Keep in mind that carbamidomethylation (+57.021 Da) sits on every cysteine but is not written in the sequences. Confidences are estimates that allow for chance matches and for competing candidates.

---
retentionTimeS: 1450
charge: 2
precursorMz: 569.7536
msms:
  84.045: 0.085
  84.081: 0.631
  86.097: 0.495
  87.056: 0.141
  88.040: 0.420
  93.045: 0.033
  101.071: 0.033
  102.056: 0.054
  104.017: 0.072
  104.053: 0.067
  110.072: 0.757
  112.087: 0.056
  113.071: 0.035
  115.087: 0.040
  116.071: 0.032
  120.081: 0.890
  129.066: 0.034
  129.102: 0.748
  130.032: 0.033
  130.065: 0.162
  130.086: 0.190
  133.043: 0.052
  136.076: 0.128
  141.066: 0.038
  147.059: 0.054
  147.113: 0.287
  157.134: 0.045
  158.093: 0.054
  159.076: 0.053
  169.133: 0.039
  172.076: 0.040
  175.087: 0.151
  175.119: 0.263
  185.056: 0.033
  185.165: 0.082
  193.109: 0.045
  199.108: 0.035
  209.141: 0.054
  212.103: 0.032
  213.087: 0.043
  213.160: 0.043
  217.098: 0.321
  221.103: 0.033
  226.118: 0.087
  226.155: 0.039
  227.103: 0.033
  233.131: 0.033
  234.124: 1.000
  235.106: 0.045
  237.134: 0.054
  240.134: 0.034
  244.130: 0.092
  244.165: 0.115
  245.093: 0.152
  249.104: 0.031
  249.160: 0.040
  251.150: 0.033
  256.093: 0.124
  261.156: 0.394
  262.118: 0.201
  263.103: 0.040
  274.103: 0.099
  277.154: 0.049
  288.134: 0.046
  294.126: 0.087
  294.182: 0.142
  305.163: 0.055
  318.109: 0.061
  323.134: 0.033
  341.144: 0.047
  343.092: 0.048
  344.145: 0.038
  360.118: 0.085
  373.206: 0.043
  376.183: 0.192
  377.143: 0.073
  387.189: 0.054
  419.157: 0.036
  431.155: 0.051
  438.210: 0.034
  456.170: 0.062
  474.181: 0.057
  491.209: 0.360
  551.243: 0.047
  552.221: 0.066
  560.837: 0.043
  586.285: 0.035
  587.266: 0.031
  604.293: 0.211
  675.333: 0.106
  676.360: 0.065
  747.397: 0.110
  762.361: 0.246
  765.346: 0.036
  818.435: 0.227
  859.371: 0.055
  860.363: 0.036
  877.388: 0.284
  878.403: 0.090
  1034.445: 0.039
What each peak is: 147.113 [y1 +K], 261.156 [y2 +N], 376.183 [y3 +D], 491.209 [y4 +D], 604.293 [y5 +I], 675.333 [y6 +A], 762.361 [y7 +S], 877.388 [y8 +D], 262.118 [b2 +NF], 377.143 [b3 +D], 129.102 [y1-H2O], 130.086 [y1-NH3], 244.130 [y2-NH3], 474.181 [y4-NH3], 586.285 [y5-H2O], 587.266 [y5-NH3], 859.371 [y8-H2O], 860.363 [y8-NH3], 245.093 [b2-NH3], 360.118 [b3-NH3], 87.056 [a1], 234.124 [a2], 141.066 [int SA-H2O], 159.076 [int SA], 235.106 [int FD-CO], 256.093 [int DSA-H2O], 263.103 [int FD], 274.103 [int DSA], 344.145 [int IDD], 387.189 [int DSAI], 84.081 [imm. K-NH3], 86.097 [imm. L/I], 88.040 [imm. D], 120.081 [imm. F]
Rank 1: NFDSAIDDNK
Estimated confidence: very strong
Elemental formula: C47H71N13O20; Monoisotopic mass: 1137.4938 Da; Mass error: -1.0 ppm; Backbone bonds with an ion: 8 of 9; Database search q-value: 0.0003; From protein: Protein disulfide-isomerase (M513_06612, A0A085N2H7); Position in protein: 33-42; Organism: Trichuris suis

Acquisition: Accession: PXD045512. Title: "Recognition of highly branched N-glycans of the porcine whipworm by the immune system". Origin (species): Trichuris suis. Enzyme: trypsin. Spectra were acquired on Q Exactive.